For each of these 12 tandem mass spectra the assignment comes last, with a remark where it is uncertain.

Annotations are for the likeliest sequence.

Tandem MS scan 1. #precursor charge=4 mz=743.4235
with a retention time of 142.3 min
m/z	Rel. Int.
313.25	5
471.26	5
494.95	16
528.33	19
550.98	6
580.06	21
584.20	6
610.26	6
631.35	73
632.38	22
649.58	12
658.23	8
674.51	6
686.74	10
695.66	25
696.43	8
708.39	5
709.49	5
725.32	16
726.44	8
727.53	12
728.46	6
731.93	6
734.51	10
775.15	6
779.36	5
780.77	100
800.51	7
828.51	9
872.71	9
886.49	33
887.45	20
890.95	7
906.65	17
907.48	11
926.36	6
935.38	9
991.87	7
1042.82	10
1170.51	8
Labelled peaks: 631.35 = y4 | 494.95 = y5(2+) | 580.06 = y7(2+) | 658.23 = y9(2+) | 686.74 = y10(2+) | 779.36 = y11(2+) | 872.71 = y13(2+) | 1042.82 = y16(2+) | 695.66 = y16(3+) | 886.49 = b6 | 828.51 = b13(2+) | 906.65 = b15(2+) | 935.38 = b16(2+) | 1170.51 = b18(2+) | 632.38 = y4 13C | 887.45 = b6 13C
Call: [TMT6plex]-DVDLTLPGWGEWGGVGLK[TMT6plex]PSAK[TMT6plex] via the M+1 peak (90%)
Backbone bonds with an ion: 9 of 21

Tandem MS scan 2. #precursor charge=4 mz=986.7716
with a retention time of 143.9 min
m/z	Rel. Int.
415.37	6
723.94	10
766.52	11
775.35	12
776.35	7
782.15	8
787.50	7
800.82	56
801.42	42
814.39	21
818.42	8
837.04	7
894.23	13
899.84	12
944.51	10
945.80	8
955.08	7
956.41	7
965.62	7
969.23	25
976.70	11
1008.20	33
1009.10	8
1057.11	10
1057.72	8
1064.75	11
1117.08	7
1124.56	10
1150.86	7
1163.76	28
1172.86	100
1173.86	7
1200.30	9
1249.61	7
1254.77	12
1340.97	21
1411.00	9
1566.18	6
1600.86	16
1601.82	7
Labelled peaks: 814.39 = y7 | 956.41 = y9 | 1124.56 = y11 | 723.94 = y14(2+) | 1600.86 = y16 | 800.82 = y16(2+) | 1008.20 = y18(2+) | 1064.75 = y19(2+) | 894.23 = b9 | 965.62 = b18(2+) | 1172.86 = b20(2+) | 1411.00 = b25(2+) | 1566.18 = b29(2+) | 1163.76 = b20-H2O(2+) or y32(3+) | 1601.82 = y16 13C
Call: TLLEGPDPAELLLM[Oxidation]GSYLGK[TMT6plex]PGPPQPAAAPEGQDLR (90%)
Backbone bonds with an ion: 8 of 35
Protein match: Nuclear envelope pore membrane protein POM 121 (POM121, Q96HA1)

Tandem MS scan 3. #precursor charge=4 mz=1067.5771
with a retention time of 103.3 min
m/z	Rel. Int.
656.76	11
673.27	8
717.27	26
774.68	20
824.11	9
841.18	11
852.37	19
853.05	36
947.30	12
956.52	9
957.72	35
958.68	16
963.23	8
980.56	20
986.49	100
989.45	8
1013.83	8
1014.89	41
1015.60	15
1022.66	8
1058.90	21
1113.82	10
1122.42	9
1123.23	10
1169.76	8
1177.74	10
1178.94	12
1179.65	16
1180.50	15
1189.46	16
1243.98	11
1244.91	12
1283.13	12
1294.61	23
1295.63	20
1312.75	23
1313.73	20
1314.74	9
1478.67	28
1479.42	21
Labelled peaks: 673.27 = y8(2+) | 774.68 = y10(2+) | 957.72 = y14(2+) | 1014.89 = y16(2+) | 1122.42 = y18(2+) | 1243.98 = y20(2+) | 1478.67 = y25(2+) | 1312.75 = b10 | 841.18 = b14(2+) | 1177.74 = b21(2+) | 1283.13 = b23(2+) | 1294.61 = y21(2+) or b10-H2O | 1313.73 = b10 13C
Call: ESEK[TMT6plex]PLQTGLPTGLTENQSGGPLGVDSPSAELDK[TMT6plex]K[TMT6plex] (90%)
Backbone bonds with an ion: 9 of 34
Protein match: Polyhomeotic-like protein 1 (PHC1, P78364)

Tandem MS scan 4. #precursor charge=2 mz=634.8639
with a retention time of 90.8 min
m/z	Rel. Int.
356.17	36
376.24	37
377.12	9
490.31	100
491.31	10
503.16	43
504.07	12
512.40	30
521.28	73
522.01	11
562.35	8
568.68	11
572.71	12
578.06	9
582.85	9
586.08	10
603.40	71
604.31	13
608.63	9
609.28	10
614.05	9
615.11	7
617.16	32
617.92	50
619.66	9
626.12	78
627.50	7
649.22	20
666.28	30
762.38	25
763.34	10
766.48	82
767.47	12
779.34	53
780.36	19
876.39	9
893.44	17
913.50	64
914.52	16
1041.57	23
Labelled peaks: 376.24 = y1 | 490.31 = y2 | 603.40 = y3 | 766.48 = y4 | 913.50 = y5 | 1041.57 = y6 | 521.28 = y6(2+) | 578.06 = y7(2+) | 356.17 = b3 | 503.16 = b4 | 666.28 = b5 | 779.34 = b6 | 893.44 = b7 | 649.22 = b5-NH3 | 762.38 = b6-NH3 | 876.39 = b7-NH3 | 626.12 = precursor-H2O(2+) | 377.12 = y1 13C | 491.31 = y2 13C | 504.07 = b4 13C | 604.31 = y3 13C | 763.34 = b6-NH3 13C | 767.47 = y4 13C | 780.36 = b6 13C | 914.52 = y5 13C
Call: NLQFYLNK[TMT6plex] (99%)
Backbone bonds with an ion: 7 of 7
Protein match: Nesprin-2 (SYNE2, Q8WXH0)

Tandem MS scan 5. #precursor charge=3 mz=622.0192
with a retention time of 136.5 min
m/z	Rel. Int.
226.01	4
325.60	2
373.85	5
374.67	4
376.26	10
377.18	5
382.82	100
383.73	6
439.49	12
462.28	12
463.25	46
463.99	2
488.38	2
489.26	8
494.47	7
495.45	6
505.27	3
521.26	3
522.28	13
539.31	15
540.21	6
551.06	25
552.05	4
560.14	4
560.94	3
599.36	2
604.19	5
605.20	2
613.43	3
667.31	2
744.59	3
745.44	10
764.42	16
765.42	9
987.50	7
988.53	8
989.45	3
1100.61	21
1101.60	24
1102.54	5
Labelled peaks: 376.26 = y1 | 539.31 = y2 | 667.31 = y3 | 764.42 = y4 | 382.82 = y4(2+) | 439.49 = y5(2+) | 745.44 = b7 | 987.50 = b9 | 494.47 = b9(2+) | 1100.61 = b10 | 551.06 = b10(2+) | 521.26 = y2-H2O | 522.28 = y2-NH3 | 1101.60 = y7-H2O | 599.36 = b6-H2O | 540.21 = y2 13C | 765.42 = y4 13C | 1102.54 = y7-H2O 13C
Call: LFADAVQELLPQYK[TMT6plex] (99%)
Backbone bonds with an ion: 6 of 13
Protein match: DNA replication licensing factor MCM7 (MCM7, P33993)

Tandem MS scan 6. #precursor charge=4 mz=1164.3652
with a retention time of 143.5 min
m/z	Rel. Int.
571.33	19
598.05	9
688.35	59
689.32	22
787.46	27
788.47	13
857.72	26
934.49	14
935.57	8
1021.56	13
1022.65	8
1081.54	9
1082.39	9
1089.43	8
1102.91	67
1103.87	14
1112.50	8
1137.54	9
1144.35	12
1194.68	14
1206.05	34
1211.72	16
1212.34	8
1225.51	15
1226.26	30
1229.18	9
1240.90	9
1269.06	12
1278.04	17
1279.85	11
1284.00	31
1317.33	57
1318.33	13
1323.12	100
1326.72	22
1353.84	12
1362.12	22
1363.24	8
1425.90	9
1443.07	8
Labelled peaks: 688.35 = y4 | 787.46 = y5 | 934.49 = y6 | 1021.56 = y7 | 1225.51 = y19(2+) | 1269.06 = y20(2+) | 571.33 = b3 | 1081.54 = b8 | 1194.68 = b9 | 1102.91 = b19(2+) | 1317.33 = y21-H2O(2+) | 1362.12 = y22(2+) or y35(3+) | 689.32 = y4 13C | 788.47 = y5 13C | 935.57 = y6 13C | 1022.65 = y7 13C
Call: [TMT6plex]-ELVPDQAVISDSTFSLANSPGSESVTK[TMT6plex]DDALSFVPSQK[TMT6plex] via the M+1 peak (75%); or [TMT6plex]-ELVPDQAVISDSTFSLAN[Deamidated]SPGSESVTK[TMT6plex]DDALSFVPSQK[TMT6plex] (10%)
The 1 Da shift has two readings: isotope or deamidation.
Protein match: A-kinase anchor protein 13 (AKAP13, Q12802)

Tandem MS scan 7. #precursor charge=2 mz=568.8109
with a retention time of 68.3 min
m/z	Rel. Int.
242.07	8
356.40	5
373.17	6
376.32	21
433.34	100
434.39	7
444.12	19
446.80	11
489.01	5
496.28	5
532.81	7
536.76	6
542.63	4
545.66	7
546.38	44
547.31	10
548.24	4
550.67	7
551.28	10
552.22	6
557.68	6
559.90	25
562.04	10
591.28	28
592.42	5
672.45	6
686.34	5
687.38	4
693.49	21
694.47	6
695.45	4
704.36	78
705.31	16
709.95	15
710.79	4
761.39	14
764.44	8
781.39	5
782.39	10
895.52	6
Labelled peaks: 376.32 = y1 | 433.34 = y2 | 546.38 = y3 | 693.49 = y4 | 764.44 = y5 | 446.80 = y6(2+) | 373.17 = b3 | 444.12 = b4 | 591.28 = b5 | 704.36 = b6 | 761.39 = b7 | 686.34 = b6-H2O | 559.90 = precursor-H2O(2+) | 434.39 = y2 13C | 547.31 = y3 13C | 592.42 = b5 13C | 694.47 = y4 13C | 705.31 = b6 13C
Call: DEQAFLGK[TMT6plex] (99%)
Backbone bonds with an ion: 6 of 7
Protein match: Consortin (CNST, Q6PJW8)

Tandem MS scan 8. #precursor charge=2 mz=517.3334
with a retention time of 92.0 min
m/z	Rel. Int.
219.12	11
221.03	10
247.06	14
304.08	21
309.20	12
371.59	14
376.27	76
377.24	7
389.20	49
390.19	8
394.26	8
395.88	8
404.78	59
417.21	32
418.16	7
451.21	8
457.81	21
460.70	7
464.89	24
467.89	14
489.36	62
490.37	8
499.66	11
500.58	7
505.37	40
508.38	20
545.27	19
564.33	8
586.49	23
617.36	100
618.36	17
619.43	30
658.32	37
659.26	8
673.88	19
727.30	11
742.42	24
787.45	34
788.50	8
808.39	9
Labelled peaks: 376.27 = y1 | 489.36 = y2 | 617.36 = y3 | 787.45 = y5 | 394.26 = y5(2+) | 467.89 = y6(2+) | 247.06 = b2 | 304.08 = b3 | 417.21 = b4 | 545.27 = b5 | 658.32 = b6 | 219.12 = a2 | 508.38 = precursor-H2O(2+) | 377.24 = y1 13C | 418.16 = b4 13C | 490.37 = y2 13C | 618.36 = y3 13C | 659.26 = b6 13C | 788.50 = y5 13C
Call: VFGIQLK[TMT6plex] (99%)
Backbone bonds with an ion: 6 of 6
Protein match: Melanoma-associated antigen D2 (MAGED2, Q9UNF1)

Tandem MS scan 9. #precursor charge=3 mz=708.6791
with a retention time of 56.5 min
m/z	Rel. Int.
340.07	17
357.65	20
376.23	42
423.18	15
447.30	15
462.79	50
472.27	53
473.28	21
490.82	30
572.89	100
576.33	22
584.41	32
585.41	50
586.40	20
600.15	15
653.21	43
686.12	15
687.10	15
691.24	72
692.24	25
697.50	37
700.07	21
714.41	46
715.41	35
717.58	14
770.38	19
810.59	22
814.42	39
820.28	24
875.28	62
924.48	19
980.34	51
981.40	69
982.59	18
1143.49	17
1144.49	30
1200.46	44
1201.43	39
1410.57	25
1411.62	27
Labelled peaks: 376.23 = y3 | 576.33 = y5 | 691.24 = y6 | 820.28 = y7 | 980.34 = y8 | 490.82 = y8(2+) | 1143.49 = y9 | 1200.46 = y10 | 1410.57 = y12 | 770.38 = y13(2+) | 472.27 = b2 | 585.41 = b3 | 714.41 = b4 | 357.65 = b4(2+) | 924.48 = b6 | 462.79 = b6(2+) | 1144.49 = b8 | 572.89 = b8(2+) | 653.21 = b9(2+) | 717.58 = b10(2+) | 810.59 = b12(2+) | 875.28 = b13(2+) | 473.28 = b2 13C | 586.40 = b3 13C | 692.24 = y6 13C | 1201.43 = y10 13C | 1411.62 = y12 13C
Call: NK[TMT6plex]IEPLGYC[Carbamidomethyl]EDAESNR (98%)
Backbone bonds with an ion: 11 of 15
Protein match: PHD finger protein 3 (PHF3, Q92576)

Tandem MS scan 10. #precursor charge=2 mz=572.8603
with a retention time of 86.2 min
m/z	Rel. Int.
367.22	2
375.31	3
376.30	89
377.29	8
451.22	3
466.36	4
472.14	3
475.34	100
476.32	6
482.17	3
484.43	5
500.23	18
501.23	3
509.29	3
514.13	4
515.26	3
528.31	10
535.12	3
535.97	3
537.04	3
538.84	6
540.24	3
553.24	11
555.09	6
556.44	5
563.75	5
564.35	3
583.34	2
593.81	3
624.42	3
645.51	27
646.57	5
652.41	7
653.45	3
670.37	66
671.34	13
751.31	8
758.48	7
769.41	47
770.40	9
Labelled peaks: 376.30 = y1 | 475.34 = y2 | 645.51 = y4 | 758.48 = y5 | 500.23 = b5 | 670.37 = b7 | 769.41 = b8 | 556.44 = y3-H2O | 528.31 = y8-H2O(2+) | 482.17 = b5-H2O | 553.24 = b6-H2O | 652.41 = b7-H2O | 377.29 = y1 13C | 476.32 = y2 13C | 501.23 = b5 13C | 646.57 = y4 13C | 653.45 = b7-H2O 13C | 671.34 = b7 13C | 770.40 = b8 13C
Call: ADSLLAVVK[TMT6plex] (98%)
Backbone bonds with an ion: 4 of 8

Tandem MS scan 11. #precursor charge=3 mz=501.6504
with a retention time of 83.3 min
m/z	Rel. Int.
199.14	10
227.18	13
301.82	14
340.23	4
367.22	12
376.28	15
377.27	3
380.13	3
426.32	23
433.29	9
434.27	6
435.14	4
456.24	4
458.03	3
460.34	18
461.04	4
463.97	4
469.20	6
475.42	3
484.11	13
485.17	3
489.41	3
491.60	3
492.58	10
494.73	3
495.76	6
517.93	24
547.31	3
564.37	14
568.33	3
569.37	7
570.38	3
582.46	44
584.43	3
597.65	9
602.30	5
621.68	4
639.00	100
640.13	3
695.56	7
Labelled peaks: 376.28 = y1 | 367.22 = y2(2+) | 460.34 = y3(2+) | 517.93 = y4(2+) | 582.46 = y5(2+) | 639.00 = y6(2+) | 426.32 = y6(3+) | 695.56 = y7(2+) | 227.18 = b2 | 340.23 = b3 | 469.20 = b4 | 584.43 = b5 | 564.37 = b7(2+) | 199.14 = a2 | 377.27 = y1 13C
Call: ILIEDWK[TMT6plex]K[TMT6plex] (99%)
Backbone bonds with an ion: 7 of 7
Protein match: Glucosidase 2 subunit beta (PRKCSH, P14314)

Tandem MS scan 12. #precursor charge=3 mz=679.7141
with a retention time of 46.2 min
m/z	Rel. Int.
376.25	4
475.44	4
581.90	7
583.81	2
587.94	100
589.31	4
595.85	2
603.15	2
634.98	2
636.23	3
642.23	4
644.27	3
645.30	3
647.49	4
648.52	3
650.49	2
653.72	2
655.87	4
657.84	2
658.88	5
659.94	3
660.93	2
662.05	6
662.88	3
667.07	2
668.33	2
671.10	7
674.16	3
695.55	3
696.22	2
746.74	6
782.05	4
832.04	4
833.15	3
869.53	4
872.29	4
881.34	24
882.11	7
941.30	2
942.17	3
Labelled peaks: 376.25 = y1 | 696.22 = y8(2+) | 746.74 = y9(2+) | 881.34 = y12(2+) | 587.94 = y12(3+) | 647.49 = b6
Call: IYPTATGEK[TMT6plex]EENVK[TMT6plex] (99%)
Backbone bonds with an ion: 4 of 13
Protein match: Tyrosine-protein phosphatase non-receptor type 12 (PTPN12, Q05209)

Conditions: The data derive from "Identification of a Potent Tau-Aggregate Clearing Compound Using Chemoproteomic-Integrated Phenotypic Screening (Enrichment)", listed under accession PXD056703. Organism of origin: Homo sapiens. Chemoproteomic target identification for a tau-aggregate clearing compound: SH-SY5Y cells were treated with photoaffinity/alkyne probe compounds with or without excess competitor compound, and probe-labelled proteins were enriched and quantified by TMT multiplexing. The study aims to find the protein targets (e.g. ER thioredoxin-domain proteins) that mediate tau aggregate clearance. Live SH-SY5Y cells treated with probe (5 µM) ± competitor (25 µM) 30 min; lysis, CuAAC click to biotin-azide, MeOH/CHCl3 precipitation, reduction/alkylation, streptavidin enrichment, on-bead trypsin digestion, TMT labelling, fractionation; Orbitrap Fusion Lumos. Digestion enzyme: trypsin. Peptides were fragmented with CID and the spectra were recorded on Orbitrap Fusion Lumos. Fragment masses are of low resolution, good to about 0.5 m/z.